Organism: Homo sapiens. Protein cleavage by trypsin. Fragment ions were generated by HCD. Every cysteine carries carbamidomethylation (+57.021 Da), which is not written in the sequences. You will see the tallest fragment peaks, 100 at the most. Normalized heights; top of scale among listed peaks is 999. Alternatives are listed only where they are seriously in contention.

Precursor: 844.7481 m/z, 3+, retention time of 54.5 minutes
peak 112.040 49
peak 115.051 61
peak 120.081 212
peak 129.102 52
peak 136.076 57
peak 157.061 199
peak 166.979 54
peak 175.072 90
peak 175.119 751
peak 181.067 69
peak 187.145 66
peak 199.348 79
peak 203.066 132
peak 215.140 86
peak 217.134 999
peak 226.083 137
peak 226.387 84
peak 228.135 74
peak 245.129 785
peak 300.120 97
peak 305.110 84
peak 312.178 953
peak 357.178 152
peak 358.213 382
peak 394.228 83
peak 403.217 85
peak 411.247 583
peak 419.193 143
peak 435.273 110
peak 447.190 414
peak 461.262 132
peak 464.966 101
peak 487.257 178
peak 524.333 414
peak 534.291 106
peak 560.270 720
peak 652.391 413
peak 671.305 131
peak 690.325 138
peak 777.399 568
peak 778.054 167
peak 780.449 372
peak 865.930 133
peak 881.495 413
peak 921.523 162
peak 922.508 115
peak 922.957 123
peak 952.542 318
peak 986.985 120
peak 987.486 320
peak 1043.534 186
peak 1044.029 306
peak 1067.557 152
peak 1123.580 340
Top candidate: SDPFLEIFRMNDDATQQLVHR (prob. 99%)
PTMs: none
Formula: C110H170N32O35S
Calculated mass: 2531.2227 Da
Intensity explained: 76%
Bonds covered: 14 of 20
Source protein: Copine-4 (CPNE4, Q96A23)
Residues: 175-195
Species: Homo sapiens
Ions assigned: 175.119 = y1, 312.178 = y2, 411.247 = y3, 524.333 = y4, 652.391 = y5, 780.449 = y6, 881.495 = y7, 952.542 = y8, 1067.557 = y9, 534.291 = y9++, 865.930 = y14++, 986.985 = y16++, 1043.534 = y17++, 777.399 = y19+++, 203.066 = b2, 300.120 = b3, 447.190 = b4, 560.270 = b5, 671.305 = b6-H2O, 175.072 = a2, 419.193 = a4, 217.134 = int(PF-CO), 245.129 = int(PF), 358.213 = int(PFL), 487.257 = int(PFLE), 120.081 = immonium F, 1044.029 = y17++ iso1